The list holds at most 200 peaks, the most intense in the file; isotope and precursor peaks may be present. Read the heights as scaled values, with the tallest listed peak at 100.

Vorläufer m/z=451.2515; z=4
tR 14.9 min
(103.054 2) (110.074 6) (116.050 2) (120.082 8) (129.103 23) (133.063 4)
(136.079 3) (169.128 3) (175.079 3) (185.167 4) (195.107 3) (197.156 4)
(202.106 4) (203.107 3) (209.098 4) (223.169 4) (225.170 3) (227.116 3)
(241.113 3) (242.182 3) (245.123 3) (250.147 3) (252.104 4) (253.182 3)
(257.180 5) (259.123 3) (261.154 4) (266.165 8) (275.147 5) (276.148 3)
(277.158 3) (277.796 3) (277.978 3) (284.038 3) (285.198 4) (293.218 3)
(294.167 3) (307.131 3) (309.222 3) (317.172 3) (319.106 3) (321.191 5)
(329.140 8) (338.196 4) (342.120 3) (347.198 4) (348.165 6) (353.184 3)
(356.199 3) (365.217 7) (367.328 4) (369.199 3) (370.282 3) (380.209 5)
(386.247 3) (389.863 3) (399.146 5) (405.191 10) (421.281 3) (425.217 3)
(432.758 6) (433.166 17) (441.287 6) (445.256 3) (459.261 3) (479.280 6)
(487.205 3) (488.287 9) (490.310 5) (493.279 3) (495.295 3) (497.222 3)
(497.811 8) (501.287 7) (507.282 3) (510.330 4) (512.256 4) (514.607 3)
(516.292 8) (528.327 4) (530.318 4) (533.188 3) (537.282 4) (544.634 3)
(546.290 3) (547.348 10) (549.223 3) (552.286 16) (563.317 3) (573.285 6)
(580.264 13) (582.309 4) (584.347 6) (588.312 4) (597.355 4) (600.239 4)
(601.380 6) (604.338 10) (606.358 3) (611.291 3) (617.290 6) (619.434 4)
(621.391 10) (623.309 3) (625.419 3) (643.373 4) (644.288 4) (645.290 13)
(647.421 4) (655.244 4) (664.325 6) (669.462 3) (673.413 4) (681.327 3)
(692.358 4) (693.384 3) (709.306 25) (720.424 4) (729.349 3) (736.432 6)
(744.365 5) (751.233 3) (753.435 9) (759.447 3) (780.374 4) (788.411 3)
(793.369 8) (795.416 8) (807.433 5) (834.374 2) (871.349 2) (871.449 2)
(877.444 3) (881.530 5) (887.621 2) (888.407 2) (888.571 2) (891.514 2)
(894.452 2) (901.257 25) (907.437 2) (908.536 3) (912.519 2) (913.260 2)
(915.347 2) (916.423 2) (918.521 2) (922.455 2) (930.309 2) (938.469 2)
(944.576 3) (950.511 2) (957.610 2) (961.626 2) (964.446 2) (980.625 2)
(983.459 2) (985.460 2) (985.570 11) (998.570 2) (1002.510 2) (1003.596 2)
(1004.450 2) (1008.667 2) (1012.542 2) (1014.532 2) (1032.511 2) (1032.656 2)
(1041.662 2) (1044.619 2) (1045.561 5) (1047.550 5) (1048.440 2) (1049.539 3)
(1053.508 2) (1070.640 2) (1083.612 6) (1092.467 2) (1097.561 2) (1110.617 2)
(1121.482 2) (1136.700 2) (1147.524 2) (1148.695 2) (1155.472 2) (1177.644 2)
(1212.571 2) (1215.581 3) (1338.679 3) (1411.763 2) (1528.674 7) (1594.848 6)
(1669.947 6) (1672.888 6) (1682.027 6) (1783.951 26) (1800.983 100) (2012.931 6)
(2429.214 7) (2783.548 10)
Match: M(ox)REFEVLKKLNHKN - 99%
Modified residues: oxidation on M1
Chemical formula: C79H132N24O22S
Theoretical neutral mass: 1800.9669 Da
Error: +5.6 ppm
From protein: Serine/threonine-protein kinase TBK1 (TBK1, Q9UHD2)
Position in protein: 53-66
Protein's organism: Homo sapiens
Order not fixed by the main ion series: M1-F4, N11-H12
Explained peaks:
- 709.306: b5
- 580.264: b4
- 547.348: y9^2
- 405.191: a3
- 753.435: y6
- 497.811: y8^2
- 120.082: F immonium
- 110.074: H immonium
- 1669.947: b13
- 432.758: y7-NH3^2
- 881.530: y7
- 744.365: b6-CH4SO
- 512.256: y4
- 261.154: y2
- 133.063: y1
- 1049.539: b8
- 514.607: b12^3
- 1177.644: b9
- 1032.511: b8-NH3

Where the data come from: The sample comes from Homo sapiens. Experimental condition: run type: fraction series; strain: IHW09043; material: HLA-homozygous B lymphoblastoid cells; medium: RPMI with 15% fetal bovine serum and sodium pyruvate; extract: HLA-DQ-bound peptides (SPVL3 antibody affinity eluate); fraction: RP-HPLC fraction 20. No protease was used to prepare these peptides. What were the spectra measured on? TripleTOF 5600.